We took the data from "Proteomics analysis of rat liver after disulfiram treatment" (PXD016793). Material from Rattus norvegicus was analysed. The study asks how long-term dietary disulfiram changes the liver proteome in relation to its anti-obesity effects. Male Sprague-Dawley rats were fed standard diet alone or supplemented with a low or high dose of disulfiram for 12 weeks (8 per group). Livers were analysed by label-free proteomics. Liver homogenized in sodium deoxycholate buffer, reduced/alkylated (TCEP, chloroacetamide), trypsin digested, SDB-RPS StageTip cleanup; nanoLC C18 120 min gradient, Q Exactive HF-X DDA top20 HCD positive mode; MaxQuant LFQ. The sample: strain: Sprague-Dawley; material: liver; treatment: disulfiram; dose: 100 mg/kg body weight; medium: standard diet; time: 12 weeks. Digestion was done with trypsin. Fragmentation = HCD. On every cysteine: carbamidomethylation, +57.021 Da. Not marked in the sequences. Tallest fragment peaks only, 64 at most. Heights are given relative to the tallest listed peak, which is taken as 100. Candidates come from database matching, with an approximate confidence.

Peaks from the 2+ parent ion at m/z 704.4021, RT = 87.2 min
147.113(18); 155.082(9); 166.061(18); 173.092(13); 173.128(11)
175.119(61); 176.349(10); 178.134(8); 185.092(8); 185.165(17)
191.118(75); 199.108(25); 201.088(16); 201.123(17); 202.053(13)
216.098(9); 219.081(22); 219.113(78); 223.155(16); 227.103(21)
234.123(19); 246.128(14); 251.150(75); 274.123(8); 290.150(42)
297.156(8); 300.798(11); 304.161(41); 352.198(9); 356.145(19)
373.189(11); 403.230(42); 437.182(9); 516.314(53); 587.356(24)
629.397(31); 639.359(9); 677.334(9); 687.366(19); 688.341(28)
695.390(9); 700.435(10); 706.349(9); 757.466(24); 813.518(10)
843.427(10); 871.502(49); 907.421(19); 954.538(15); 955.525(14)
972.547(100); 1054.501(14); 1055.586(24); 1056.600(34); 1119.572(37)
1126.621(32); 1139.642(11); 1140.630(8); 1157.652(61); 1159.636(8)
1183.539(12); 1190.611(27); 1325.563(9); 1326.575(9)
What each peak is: 175.119 -> y1, 223.155 -> a2, 251.150 -> b2, 352.198 -> b3, 587.356 -> y5, 695.390 -> p-H2O++, 700.435 -> y6, 813.518 -> y7, 1056.600 -> y9, 1139.642 -> y10-H2O, 1140.630 -> y10-NH3, 1157.652 -> y10
Match: LHTNELLPTTLR (confidence 99%)
Molecular formula: C62H106N18O19
Monoisotopic mass: 1406.7882 Da
Mass error: +1.1 ppm
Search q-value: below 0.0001
Taxon: Rattus norvegicus
Precursor neutral mass: 1406.790 Da
Order not fixed by the main ion series: L1-H2, N4-E5, P8-L11
Likely interfering peptide: AFAM(ox)TNQILVER, charge 2, m/z 704.87; its peaks: 219.113 -> b2, 290.150 -> b3, 304.161 -> y2, 403.230 -> y3, 437.182 -> b4, 516.314 -> y4, 629.397 -> y5, 871.502 -> y7, 972.547 -> y8